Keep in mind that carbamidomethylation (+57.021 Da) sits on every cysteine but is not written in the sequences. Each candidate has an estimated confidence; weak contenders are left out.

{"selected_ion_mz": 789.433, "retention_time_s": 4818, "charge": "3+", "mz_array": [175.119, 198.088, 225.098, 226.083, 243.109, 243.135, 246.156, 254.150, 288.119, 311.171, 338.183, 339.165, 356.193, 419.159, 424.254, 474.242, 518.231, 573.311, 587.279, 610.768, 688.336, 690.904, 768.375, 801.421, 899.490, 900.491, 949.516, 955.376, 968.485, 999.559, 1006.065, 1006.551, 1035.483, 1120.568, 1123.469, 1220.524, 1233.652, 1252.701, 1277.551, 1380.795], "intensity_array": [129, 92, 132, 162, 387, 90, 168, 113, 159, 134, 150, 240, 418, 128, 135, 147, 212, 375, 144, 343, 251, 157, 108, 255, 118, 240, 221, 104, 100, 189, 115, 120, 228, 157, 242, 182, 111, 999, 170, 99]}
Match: QNLITADMVKPGVVVIDVGQNR (prob. 0.99)
Modified residues: none
Formula: C102H176N30O32S
Explained intensity: 64%
Cleavages seen: 12 of 21
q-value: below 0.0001
Taxon: Myxococcus xanthus
Observed mass: 2365.277 Da
Residues the ladder does not order: Q1-N2, T5-V9, P11-V13, G19-N21
Peaks accounted for: y1 175.119, y4 474.242, y5 573.311, y6 688.336, y7 801.421, y8 900.491, y9 999.559, y12 1252.701, y13 1380.795, y13^2 690.904, y18^2 949.516, y19^2 1006.065, b2 243.109, b3 356.193, b2-H2O 225.098, b2-NH3 226.083, b3-H2O 338.183, b3-NH3 339.165, b9-H2O 968.485, int PGV 254.150, int TAD 288.119, int TADM 419.159

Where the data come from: The analysed material came from Myxococcus xanthus DK 1622. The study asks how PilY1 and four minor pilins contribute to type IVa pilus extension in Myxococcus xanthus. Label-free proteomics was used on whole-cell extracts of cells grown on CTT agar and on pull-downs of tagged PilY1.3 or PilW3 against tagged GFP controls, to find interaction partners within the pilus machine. Sample details: strain: DK1622 derivative. Peptides were generated by digestion with trypsin. MS used: Q Exactive.